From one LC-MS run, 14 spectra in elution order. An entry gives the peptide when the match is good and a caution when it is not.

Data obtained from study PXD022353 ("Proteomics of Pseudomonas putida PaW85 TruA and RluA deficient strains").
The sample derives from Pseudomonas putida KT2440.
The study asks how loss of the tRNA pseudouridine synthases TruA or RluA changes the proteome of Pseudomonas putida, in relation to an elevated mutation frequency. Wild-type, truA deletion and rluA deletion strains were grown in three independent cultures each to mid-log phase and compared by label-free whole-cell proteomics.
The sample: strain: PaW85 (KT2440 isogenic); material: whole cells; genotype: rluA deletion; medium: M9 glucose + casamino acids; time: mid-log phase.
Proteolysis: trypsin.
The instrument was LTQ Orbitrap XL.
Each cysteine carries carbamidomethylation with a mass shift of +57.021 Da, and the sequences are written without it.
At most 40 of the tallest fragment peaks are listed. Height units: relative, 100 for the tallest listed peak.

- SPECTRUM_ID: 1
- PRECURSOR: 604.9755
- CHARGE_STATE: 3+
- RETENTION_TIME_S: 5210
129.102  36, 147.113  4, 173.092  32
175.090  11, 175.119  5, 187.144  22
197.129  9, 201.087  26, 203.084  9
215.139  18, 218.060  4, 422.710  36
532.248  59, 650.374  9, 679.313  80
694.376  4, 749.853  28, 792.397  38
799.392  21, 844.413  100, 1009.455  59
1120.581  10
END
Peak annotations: y1 (147.113), y7 (844.413), y7++ (422.710), y14++ (749.853), y15++ (799.392), b2 (215.139), y1-H2O (129.102), b2-H2O (197.129), a2 (187.144)
Match: LTVSDQGPGIPEADREK with an M+1 precursor - 90%
Elemental formula: C76H126N22O29

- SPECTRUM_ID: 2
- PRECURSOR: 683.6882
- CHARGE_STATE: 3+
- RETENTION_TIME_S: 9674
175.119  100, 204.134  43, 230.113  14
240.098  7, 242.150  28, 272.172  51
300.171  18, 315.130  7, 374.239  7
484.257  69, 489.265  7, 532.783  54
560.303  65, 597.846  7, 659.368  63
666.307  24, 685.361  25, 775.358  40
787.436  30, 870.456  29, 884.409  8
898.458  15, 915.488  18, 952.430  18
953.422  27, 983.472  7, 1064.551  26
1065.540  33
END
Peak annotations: y1 (175.119), y8 (870.456), y9++ (484.257), y10 (1064.551), y10++ (532.783), b6 (666.307), b8 (884.409), b9 (983.472), AAV internal (242.150)
Match: LCHASPFAVPPPGNWAAVR with an M+2 precursor - 90%
Elemental formula: C94H139N27O23S

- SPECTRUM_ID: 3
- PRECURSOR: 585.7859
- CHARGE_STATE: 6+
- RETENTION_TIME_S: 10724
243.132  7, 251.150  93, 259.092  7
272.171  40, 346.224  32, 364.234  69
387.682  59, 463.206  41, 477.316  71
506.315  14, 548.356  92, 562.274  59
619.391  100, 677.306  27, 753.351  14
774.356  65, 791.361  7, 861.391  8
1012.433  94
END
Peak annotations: y3 (463.206), y4 (562.274), y5 (677.306), y6 (774.356), y6++ (387.682), y7 (861.391), y17++ (1012.433), b2 (251.150), b3 (364.234), b4 (477.316), b5 (548.356), b6 (619.391), b3-H2O (346.224), IE internal (243.132), EE internal (259.092)
Match: HLILAAIEEFPHIPVCMHQDHGTSPDVCQR with an M+2 precursor - 90%
Elemental formula: C152H235N45O45S3

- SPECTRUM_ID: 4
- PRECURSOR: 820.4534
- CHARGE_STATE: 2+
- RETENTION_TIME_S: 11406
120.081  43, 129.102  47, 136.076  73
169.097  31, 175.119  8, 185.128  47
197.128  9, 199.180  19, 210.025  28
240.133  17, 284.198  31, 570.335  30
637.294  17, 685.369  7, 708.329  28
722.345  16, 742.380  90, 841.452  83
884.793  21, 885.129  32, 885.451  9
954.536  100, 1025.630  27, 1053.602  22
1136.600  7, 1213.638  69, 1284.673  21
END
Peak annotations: y1 (175.119), y5 (570.335), y7 (742.380), y8 (841.452), y10 (1053.602), y11 (1213.638), y12 (1284.673), b3 (284.198), b7 (685.369), b10 (954.536), a2 (199.180), PA internal (169.097)
Match: LLGAACVIVGDLNPAR with an M+1 precursor - 99%
Elemental formula: C71H123N21O21S

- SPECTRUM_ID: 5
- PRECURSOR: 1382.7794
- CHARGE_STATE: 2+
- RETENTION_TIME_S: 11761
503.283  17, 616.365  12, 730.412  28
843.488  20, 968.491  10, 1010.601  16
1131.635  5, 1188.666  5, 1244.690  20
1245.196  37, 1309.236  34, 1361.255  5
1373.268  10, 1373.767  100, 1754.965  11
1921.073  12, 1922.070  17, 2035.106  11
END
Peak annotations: y4 (503.283), y5 (616.365), y6 (730.412), y7 (843.488), b10 (1010.601), b19 (1921.073), b24++ (1244.690), b25++ (1309.236), precursor-H2O++ (1373.268), precursor-NH3++ (1373.767), b24++ isotope (1245.196), b19 isotope (1922.070)
Match: GKLTGNAIRVPTPNVSMAILNLNLEK with an M+1 precursor - 70% or GKLTGNAIRVPTPN[Deamidated]VSMAILNLNLEK - 15%

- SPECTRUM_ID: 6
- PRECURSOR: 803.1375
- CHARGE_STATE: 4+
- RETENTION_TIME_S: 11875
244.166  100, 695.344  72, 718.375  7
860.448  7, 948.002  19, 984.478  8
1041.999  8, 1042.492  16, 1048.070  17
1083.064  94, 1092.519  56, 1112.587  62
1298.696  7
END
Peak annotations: y16++ (984.478), y17++ (1041.999), y18++ (1092.519), y17++ isotope (1042.492)
Match: ALPGWDASQVTDSDEDVIIAHNWDELRR with an M+1 precursor - 60%

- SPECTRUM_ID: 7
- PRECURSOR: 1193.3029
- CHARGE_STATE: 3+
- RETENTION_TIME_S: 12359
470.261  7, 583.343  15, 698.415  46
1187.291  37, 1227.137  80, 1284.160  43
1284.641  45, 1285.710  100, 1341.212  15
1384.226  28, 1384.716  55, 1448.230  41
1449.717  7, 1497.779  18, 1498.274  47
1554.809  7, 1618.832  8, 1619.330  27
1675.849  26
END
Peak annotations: y6 (698.415), y11 (1285.710), y22++ (1227.137), y23++ (1284.160), y25++ (1384.226), y26++ (1448.230), y27++ (1497.779), y29++ (1618.832), b4 (470.261), b5 (583.343), precursor-NH3+++ (1187.291), y25++ isotope (1384.716), y27++ isotope (1498.274), y29++ isotope (1619.330)
Match: QVIELVQSLNPRPGSQIESSEPEYVVPDVIVR with an M+1 precursor - 50% or QVIELVQSLN[Deamidated]PRPGSQIESSEPEYVVPDVIVR - 40%

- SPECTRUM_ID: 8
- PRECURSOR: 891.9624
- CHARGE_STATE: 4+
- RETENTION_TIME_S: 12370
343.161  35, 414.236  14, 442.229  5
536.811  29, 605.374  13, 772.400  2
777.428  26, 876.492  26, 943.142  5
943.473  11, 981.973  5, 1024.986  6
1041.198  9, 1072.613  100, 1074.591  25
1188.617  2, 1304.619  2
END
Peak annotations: y5 (605.374), y7 (777.428), y8 (876.492), y10 (1072.613), y10++ (536.811), y22++ (1188.617), b3 (343.161), b4 (442.229), a4 (414.236)
Match: LDNVSGPASTLMACPDGKKTEAFVPVVGDGFLLR with an M+3 precursor - 60%

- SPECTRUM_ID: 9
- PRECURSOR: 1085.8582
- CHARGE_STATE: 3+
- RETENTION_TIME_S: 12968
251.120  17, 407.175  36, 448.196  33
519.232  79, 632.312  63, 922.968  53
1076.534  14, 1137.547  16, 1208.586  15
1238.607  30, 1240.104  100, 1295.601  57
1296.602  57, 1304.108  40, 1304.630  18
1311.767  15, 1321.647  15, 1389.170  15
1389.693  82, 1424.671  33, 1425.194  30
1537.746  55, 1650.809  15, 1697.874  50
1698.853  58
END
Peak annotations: y11 (1208.586), y16 (1697.874), y17++ (922.968), y23++ (1240.104), y24++ (1304.108), y26++ (1389.170), y27++ (1424.671), b3 (407.175), b12 (1295.601), b23++ (1238.607), y12-NH3 (1304.630), a2 (251.120), b12 isotope (1296.602)
Match: FMQAGIQGAEYVDFPAAHLSNVEIGEAFSR with an M+1 precursor - 90%
Elemental formula: C146H216N38O45S

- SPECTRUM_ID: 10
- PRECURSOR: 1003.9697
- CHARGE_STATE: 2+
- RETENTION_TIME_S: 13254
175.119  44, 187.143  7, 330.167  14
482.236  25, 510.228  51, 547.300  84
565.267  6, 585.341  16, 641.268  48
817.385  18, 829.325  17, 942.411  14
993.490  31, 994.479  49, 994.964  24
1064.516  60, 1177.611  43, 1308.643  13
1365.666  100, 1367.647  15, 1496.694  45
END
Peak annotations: y1 (175.119), y5 (547.300), y9 (993.490), y10 (1064.516), y11 (1177.611), y12 (1308.643), y13 (1365.666), y14 (1496.694), y15++ (817.385), b5 (510.228), b6 (641.268), b8 (829.325), b9 (942.411), a5 (482.236), precursor-NH3++ (994.964)
Match: VTGDHMGMLATVMN[Deamidated]GLAMR with an M+1 precursor - 80%

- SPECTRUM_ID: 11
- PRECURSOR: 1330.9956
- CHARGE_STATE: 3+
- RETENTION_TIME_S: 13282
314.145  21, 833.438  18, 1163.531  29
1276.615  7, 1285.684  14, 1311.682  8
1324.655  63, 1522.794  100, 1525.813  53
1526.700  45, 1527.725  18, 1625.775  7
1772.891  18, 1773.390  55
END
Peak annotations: y9 (833.438), y12 (1163.531), y13 (1276.615), y15 (1526.700), y16 (1625.775), y34++ (1772.891), b3 (314.145), precursor-NH3+++ (1324.655), y34++ isotope (1773.390)
Match: QGQMPAQAEIQGNDKVHLLAAYVYSLSQDGSAEAVTAK with an M+2 precursor - 55%

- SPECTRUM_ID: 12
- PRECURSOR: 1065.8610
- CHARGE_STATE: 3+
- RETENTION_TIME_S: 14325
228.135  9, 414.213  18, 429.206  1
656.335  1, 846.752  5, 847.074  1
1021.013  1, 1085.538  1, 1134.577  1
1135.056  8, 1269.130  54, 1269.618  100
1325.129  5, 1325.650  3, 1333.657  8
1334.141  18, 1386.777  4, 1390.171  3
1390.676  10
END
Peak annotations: y19++ (1021.013), y20++ (1085.538), y21++ (1135.056), y24++ (1269.618), y25++ (1334.141), y26++ (1390.676), b2 (228.135), b3 (414.213), b5 (656.335), y25-H2O++ (1325.129)
Match: LNWLEPGDVEEALNAAN[Deamidated]AIGDDRLQQQGR with an M+2 precursor - 35% or LNWLEPGDVEEALN[Deamidated]AANAIGDDRLQQQGR with an M+2 precursor - 30% or LNWLEPGDVEEALNAANAIGDDRLQQQ[Deamidated]GR with an M+2 precursor - 10% or LNWLEPGDVEEALNAANAIGDDRLQQ[Deamidated]QGR with an M+2 precursor - 10%

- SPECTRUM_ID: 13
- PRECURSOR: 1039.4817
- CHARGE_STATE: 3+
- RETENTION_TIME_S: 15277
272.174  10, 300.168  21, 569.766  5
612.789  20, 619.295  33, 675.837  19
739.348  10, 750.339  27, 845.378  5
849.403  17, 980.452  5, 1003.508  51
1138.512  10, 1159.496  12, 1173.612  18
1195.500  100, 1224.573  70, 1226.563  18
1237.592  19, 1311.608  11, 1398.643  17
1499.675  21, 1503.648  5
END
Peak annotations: y7 (750.339), y8 (849.403), y9 (980.452), y11 (1224.573), y11++ (612.789), y12 (1311.608), y13 (1398.643), y14 (1499.675), b2 (300.168), b5 (619.295), b7 (845.378), b10 (1159.496), b13 (1503.648), a2 (272.174)
Match: WLFDGPEGQEMVNITSSPFMVNTADAMK with an M+1 precursor - 90%
Elemental formula: C137H207N33O44S3

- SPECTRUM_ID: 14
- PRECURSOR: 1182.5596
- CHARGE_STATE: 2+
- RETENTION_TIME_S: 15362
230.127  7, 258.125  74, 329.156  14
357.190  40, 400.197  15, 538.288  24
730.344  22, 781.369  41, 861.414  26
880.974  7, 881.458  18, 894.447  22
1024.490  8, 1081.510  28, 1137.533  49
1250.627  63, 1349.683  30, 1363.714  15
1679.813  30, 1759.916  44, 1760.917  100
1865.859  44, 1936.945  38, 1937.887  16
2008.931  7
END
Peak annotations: y4 (538.288), y6 (781.369), y7 (894.447), y9 (1137.533), y10 (1250.627), y11 (1363.714), y14 (1679.813), y16 (1865.859), y17 (1936.945), b2 (258.125), b3 (357.190), a2 (230.127)
Match: WAVAAGEDNSLLNEINEYLDK - 90%
Elemental formula: C104H158N26O37